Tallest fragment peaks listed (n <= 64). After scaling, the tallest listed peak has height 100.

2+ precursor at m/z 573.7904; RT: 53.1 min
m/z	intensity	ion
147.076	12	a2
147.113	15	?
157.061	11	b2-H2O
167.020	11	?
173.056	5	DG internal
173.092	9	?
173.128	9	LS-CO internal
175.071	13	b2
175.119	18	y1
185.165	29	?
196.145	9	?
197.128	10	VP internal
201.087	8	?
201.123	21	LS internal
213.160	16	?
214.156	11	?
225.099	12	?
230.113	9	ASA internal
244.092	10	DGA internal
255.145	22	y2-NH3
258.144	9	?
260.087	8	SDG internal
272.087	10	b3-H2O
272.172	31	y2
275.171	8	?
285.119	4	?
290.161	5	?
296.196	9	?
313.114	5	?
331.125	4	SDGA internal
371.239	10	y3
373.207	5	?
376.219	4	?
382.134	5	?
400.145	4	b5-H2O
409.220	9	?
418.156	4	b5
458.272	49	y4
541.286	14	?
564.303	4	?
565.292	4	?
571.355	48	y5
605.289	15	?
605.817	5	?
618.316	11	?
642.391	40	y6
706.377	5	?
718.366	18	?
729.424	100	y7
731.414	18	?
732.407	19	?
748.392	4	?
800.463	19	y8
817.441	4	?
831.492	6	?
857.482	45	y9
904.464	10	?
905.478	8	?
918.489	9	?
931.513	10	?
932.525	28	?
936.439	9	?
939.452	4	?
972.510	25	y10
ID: SSDGASALSVPR
Confidence in the match: 0.99
Other possibilities: n/a
Calculated monoisotopic mass: 1145.5677 Da
Error: -1.2 ppm
Explained intensity: 58%
Protein match: Kunitz-type protease inhibitor 2 (Spint2, G3V8S0)
Location: 110-121
Precursor neutral mass: 1145.566 Da
Residues the ladder does not order: none

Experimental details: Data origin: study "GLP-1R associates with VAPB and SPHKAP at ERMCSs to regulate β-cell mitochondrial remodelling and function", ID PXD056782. Sample: Rattus norvegicus. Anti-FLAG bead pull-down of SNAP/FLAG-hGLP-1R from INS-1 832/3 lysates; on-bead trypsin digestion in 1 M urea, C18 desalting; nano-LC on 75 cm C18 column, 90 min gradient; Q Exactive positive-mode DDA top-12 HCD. Sample details: material: beta cell line (insulinoma cells); extract: anti-FLAG co-immunoprecipitate, on-bead tryptic digest. Digested with trypsin. Note that the data were acquired on Q Exactive with HCD fragmentation.